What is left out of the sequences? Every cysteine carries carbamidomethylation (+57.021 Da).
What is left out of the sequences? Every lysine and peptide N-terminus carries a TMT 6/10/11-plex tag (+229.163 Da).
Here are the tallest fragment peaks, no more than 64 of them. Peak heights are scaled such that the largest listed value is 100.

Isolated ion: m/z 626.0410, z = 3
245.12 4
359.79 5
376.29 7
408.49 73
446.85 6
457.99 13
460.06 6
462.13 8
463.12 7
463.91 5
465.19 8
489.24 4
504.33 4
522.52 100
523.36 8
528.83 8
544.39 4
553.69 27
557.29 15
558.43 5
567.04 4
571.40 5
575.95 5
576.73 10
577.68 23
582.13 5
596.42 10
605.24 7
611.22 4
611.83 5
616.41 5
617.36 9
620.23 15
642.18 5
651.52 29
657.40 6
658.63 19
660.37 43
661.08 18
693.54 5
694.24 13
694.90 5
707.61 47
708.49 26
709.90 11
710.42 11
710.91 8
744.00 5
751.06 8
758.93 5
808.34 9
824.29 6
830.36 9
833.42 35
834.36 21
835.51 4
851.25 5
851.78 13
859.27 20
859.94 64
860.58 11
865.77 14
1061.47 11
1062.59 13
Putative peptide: LKDLDFEVPVSR
How sure: 0.99
Elemental formula: C80[13C]8H144N18[15N]2O24 | Calculated mass: 1875.0871 Da | Matched intensity: 43% | From protein: Transcriptional regulatory protein YpdB (ypdB, P0AE40) | Protein's organism: Escherichia coli
Matched peaks: 457.99 (y4), 557.29 (y5 +V), 833.42 (y7 +FE), 1061.47 (y9 +LD), 408.49 (b3 2+ +LKD), 522.52 (b5 2+ +LD), 660.37 (b7 2+ +FE), 709.90 (b8 2+ +V), 808.34 (b10 2+ +PV), 851.78 (b11 2+ +S), 245.12 (y2-NH3), 651.52 (b7-H2O 2+), 620.23 (prec-H2O 3+), 558.43 (y5 M+1), 834.36 (y7 M+1)

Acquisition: This one is from Escherichia coli. Recorded for this sample: strain: DH5-alpha; material: cell lysate digest; medium: LB broth. Digestion enzyme: trypsin. The fragmentation method was CID, and the measurements were made on Orbitrap Fusion. Fragments were measured at unit resolution, so match them within 0.5 m/z.